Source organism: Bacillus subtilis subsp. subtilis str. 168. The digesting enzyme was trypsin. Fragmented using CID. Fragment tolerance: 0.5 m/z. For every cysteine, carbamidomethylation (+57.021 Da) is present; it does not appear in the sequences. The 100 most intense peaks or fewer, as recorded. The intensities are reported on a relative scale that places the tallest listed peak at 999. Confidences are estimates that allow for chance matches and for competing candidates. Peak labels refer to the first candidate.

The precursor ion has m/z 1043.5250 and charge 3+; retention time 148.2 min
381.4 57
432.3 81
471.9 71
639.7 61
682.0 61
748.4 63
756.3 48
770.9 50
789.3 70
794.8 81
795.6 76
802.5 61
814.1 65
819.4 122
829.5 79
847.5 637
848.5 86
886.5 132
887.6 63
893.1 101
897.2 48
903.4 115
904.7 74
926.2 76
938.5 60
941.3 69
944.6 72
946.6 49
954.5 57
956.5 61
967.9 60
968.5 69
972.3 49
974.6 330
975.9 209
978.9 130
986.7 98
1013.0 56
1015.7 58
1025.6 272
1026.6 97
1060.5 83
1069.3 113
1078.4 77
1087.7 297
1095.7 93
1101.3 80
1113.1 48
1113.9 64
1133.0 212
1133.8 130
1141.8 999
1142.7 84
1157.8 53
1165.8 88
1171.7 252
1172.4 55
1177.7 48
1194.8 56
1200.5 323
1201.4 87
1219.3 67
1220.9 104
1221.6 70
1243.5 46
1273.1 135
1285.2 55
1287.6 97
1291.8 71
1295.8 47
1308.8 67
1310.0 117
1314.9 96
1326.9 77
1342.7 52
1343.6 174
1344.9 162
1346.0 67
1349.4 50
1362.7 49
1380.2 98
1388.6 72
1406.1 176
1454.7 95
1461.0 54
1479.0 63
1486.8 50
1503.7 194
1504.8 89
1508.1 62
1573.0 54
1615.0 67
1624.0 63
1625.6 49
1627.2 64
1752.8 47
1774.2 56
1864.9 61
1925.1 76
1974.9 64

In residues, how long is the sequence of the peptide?
Its length is 29 residues.

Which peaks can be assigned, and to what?
  432.3 y4
  789.3 y7 +EEV
  903.4 y8 +N
  974.6 y9 +A
  1087.7 y10 +L
  1287.6 y12 +TV
  986.7 y18^2+
  1141.8 y21^2+ +PVN
  1362.7 y25^2+
  748.4 b7
  847.5 b8 +V
  944.6 b9 +P
  1157.8 b11 +VN
  1343.6 b12 +W
  1503.7 b13 +C
  893.1 b16^2+ +PAL
  1078.4 b20^2+
  1349.4 b25^2+
  1406.1 b26^2+ +I
  886.5 y8-NH3
  956.5 y9-H2O
  829.5 b8-H2O
  1025.6 b10-H2O
  1486.8 b13-NH3
  1069.3 b20-H2O^2+
  819.4 a8
  848.5 b8 M+1
  887.6 y8-NH3 M+1
  1026.6 b10-H2O M+1
  1504.8 b13 M+1

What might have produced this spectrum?
GLAYVDEVPVNWCPALGTVLANEEVIDGK (0.99)

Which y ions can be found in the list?
y4, y7, y8, y9, y10, y12, y18, y21 and y25.